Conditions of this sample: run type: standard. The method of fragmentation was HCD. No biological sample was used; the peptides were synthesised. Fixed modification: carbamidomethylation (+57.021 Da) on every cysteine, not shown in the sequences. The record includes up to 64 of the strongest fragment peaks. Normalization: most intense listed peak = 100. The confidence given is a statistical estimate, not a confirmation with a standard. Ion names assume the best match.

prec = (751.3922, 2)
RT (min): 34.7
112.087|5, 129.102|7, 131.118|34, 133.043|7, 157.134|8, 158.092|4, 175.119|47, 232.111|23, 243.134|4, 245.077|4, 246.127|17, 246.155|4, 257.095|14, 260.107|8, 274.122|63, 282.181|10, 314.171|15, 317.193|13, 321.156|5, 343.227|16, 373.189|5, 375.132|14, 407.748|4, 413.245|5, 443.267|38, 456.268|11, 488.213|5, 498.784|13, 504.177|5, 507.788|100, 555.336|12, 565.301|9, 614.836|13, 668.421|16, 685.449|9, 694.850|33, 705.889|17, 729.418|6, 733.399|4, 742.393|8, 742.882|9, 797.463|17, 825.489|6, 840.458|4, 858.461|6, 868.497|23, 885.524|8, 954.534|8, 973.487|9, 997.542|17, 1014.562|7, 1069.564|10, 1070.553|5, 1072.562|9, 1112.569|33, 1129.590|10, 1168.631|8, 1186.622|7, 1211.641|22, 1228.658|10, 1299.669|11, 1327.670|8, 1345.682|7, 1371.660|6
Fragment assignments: 112.087 imm R-NH3 | 133.043 imm C(cam) | 158.092 y_1-NH3 | 175.119 y_1 | 232.111 internal CV-CO | 243.134 internal EL | 245.077 internal DE | 246.127 a_2 | 246.155 y_2 | 260.107 internal CV | 274.122 b_2 | 314.171 internal AEL | 317.193 y_3 | 343.227 y_6²⁺ | 373.189 b_3 | 375.132 internal CVD | 407.748 y_7²⁺ | 443.267 y_8²⁺ | 456.268 y_4-NH3 | 488.213 b_4 | 498.784 y_9-H2O²⁺ | 504.177 internal CVDE | 507.788 y_9²⁺ | 555.336 y_5-NH3 | 565.301 y_10²⁺ | 614.836 y_11²⁺ | 668.421 y_6-NH3 | 685.449 y_6 | 694.850 y_12²⁺ | 742.393 precursor-H2O²⁺ | 742.882 precursor-NH3²⁺ | 797.463 y_7-NH3 | 868.497 y_8-NH3 | 885.524 y_8 | 997.542 y_9-NH3 | 1014.562 y_9 | 1112.569 y_10-NH3 | 1129.590 y_10 | 1211.641 y_11-NH3 | 1228.658 y_11 | 1299.669 a_12 | 1327.670 b_12 | 1371.660 y_12-NH3
Candidates:
- LCVDEAELVRAAR, probability 0.99
Mods: only the fixed ones
Formula: C62H108N20O21S
Calculated mass: 1500.7719 Da
Error: -1.3 ppm
Explained intensity: 79%
Precursor neutral mass: 1500.770 Da
Order not fixed by the main ion series: L8-R10